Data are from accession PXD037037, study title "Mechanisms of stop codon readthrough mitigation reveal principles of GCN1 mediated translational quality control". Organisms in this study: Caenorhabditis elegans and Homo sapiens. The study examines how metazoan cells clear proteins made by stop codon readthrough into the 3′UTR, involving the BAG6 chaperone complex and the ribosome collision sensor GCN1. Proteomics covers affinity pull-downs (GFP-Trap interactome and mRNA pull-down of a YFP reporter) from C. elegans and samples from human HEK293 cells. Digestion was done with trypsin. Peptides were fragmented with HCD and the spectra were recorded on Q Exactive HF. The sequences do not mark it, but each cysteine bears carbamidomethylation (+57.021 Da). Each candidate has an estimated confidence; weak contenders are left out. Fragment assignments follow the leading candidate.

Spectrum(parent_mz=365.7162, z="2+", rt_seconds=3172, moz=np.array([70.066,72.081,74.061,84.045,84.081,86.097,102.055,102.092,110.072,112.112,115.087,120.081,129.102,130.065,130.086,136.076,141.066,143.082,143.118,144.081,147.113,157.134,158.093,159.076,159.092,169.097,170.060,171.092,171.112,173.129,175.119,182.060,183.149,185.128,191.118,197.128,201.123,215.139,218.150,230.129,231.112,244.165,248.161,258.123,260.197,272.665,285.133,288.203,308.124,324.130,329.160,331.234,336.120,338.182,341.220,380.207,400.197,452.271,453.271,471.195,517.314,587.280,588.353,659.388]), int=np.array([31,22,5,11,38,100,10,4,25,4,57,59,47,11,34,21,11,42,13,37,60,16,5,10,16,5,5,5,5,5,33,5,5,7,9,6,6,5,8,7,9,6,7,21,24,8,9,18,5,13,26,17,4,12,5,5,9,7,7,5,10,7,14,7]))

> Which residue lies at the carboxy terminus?
It is lysine (K).

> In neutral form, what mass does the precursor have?
The value is 729.418 Da, the product of (m/z − 1.00728) and 2.

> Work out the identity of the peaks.
147.113 [y1] | 260.197 [y2] | 331.234 [y3] | 517.314 [y4] | 588.353 [y5] | 659.388 [y6] | 143.082 [b2] | 400.197 [b4] | 129.102 [y1-18] | 130.086 [y1-17] | 115.087 [a2] | 329.160 [int AAW] | 84.081 [imm K-17] | 86.097 [imm L/I] | 159.092 [imm W]

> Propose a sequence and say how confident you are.
AAAWAIK
Reliability: 0.99

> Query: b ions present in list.
b2 and b4.

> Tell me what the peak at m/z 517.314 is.
The peak at m/z 517.314 is assigned to y4, which represents the last 4 residues (WAIK), charge 1+.

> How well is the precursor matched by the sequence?
The computed m/z is 365.7160; the error is therefore +0.7 ppm.